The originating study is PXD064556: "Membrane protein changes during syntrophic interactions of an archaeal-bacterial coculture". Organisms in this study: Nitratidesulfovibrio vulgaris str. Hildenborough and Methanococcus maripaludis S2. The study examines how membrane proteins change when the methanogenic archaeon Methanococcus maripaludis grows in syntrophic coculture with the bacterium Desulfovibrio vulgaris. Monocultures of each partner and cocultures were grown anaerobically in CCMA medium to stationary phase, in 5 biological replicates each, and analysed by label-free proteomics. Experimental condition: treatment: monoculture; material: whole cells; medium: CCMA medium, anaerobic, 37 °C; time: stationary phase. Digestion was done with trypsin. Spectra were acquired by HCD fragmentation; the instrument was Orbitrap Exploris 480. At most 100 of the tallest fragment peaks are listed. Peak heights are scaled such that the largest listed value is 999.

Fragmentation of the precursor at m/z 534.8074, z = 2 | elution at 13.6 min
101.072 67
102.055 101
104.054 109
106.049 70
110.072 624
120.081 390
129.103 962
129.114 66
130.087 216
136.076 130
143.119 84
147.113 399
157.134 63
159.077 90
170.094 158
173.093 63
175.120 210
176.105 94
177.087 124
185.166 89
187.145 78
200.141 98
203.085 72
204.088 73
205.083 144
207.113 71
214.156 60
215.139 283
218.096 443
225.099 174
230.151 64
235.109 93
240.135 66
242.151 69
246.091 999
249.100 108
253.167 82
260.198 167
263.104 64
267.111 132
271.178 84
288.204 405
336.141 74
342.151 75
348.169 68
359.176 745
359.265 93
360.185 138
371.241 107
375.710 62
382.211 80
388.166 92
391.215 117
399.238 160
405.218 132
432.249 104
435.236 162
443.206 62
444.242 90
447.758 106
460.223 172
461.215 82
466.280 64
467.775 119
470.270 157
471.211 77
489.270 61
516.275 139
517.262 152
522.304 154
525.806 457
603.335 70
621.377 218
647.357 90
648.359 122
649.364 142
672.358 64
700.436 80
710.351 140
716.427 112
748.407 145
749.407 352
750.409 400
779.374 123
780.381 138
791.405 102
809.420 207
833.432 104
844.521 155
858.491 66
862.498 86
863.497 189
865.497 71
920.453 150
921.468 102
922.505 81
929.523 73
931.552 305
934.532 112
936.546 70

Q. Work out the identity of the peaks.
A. {"immonium E": 102.06, "immonium H": 110.07, "y1-H2O": 129.10, "y1-NH3": 130.09, "y1": 147.11, "b2": 225.10, "y2": 260.20, "y3": 359.27, "b7^2+": 405.22, "b4": 466.28, "p-H2O^2+": 525.81, "y5": 603.34, "b6": 710.35, "y6": 716.43, "b7-H2O": 791.41, "b7": 809.42, "y7": 844.52, "b8": 922.51, "y8": 931.55}

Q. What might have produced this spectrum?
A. HSKIEDVLK (99%)

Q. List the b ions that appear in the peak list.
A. b2, b4, b6, b7 and b8.

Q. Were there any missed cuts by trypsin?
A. 1, after K3.

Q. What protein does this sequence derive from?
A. ADP-specific phosphofructokinase (pfkC, Q6LXQ3, Methanococcus maripaludis), residues 320 to 328.